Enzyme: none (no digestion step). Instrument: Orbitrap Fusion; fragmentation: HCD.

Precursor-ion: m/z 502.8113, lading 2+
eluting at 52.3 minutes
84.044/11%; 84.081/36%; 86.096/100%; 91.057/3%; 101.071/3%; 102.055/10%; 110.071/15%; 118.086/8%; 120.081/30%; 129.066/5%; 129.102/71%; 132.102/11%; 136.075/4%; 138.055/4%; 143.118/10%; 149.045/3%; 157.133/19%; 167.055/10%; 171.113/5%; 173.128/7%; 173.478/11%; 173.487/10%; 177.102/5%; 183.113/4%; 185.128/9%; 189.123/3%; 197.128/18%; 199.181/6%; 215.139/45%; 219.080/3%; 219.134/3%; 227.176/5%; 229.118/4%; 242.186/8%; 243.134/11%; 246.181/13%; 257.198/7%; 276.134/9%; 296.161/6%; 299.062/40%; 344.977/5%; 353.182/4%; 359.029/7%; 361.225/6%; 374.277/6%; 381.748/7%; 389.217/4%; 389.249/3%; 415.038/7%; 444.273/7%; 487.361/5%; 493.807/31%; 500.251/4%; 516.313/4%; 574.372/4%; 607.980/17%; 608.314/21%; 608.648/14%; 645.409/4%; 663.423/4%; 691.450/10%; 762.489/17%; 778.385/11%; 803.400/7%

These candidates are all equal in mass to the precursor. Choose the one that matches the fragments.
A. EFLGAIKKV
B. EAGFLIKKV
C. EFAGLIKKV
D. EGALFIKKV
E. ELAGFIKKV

Answer: E

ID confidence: near certain
Marked peaks: {"118.086": "y1 +V", "246.181": "y2 +K", "374.277": "y3 +K", "487.361": "y4 +I", "691.450": "y6 +GF", "762.489": "y7 +A", "381.748": "y7++", "243.134": "b2 +EL", "444.273": "b8++", "296.161": "b3-H2O", "353.182": "b4-H2O", "500.251": "b5-H2O", "102.055": "a1", "215.139": "a2", "493.807": "prec-H2O++", "276.134": "int. AGF", "389.217": "int. LAGF", "84.044": "imm(E-H2O)", "84.081": "imm(K-NH3)", "86.096": "imm(L/I)", "120.081": "imm(F)"}